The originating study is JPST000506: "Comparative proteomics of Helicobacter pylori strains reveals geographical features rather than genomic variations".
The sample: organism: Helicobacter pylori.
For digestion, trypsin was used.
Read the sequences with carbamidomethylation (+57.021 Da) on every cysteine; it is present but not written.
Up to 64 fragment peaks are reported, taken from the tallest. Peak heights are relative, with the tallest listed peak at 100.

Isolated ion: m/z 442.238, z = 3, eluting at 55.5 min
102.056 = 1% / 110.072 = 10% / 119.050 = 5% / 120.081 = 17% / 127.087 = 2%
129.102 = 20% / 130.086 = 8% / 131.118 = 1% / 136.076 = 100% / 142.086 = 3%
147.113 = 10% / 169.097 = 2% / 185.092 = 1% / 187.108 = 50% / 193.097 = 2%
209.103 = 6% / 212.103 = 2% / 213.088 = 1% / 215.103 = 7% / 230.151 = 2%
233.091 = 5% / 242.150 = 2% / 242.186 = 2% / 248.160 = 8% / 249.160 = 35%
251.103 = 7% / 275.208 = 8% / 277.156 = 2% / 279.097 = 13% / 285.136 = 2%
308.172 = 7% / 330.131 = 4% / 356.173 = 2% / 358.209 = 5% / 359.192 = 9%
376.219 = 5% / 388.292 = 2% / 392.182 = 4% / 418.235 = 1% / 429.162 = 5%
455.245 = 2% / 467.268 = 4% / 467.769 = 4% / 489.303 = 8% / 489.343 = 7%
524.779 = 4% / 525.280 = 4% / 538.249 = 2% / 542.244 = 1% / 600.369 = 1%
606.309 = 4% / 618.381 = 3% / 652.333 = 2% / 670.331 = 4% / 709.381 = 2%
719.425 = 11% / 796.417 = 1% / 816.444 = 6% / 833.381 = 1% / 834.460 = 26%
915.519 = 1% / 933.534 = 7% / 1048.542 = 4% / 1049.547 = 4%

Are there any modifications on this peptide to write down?
No, there is none to report.

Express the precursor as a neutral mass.
Taking the proton mass 1.00728 off the m/z and then multiplying by 3 gives 1323.692 Da.

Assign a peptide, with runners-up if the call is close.
* LYDVDTETLKK (prob. 0.99)

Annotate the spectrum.
y1 at 147.113, y2 at 275.208, y3 at 388.292, y4 at 489.343, y5 at 618.381, y6 at 719.425, y7 at 834.460, y8 at 933.534, y8^2 at 467.268, y9 at 1048.542, y9^2 at 524.779, y10^2 at 606.309, b2 at 277.156, b3 at 392.182, y1-H2O at 129.102, y1-NH3 at 130.086, y5-H2O at 600.369, y7-H2O at 816.444, y8-H2O at 915.519, a2 at 249.160, internal DV-CO at 187.108, internal DV at 215.103, internal LK at 242.186, internal YD-CO at 251.103, internal YD at 279.097, internal DVD at 330.131, imm E at 102.056, imm Y at 136.076, y8^2 M+1 at 467.769, y9^2 M+1 at 525.280, y9 M+1 at 1049.547
Probable co-eluting peptide: VAHFASGYLQTK/3 at m/z 441.23, with y2 at 248.160, b3 at 308.172, y3 at 376.219, y4 at 489.303, b7 at 670.331, y7 at 796.417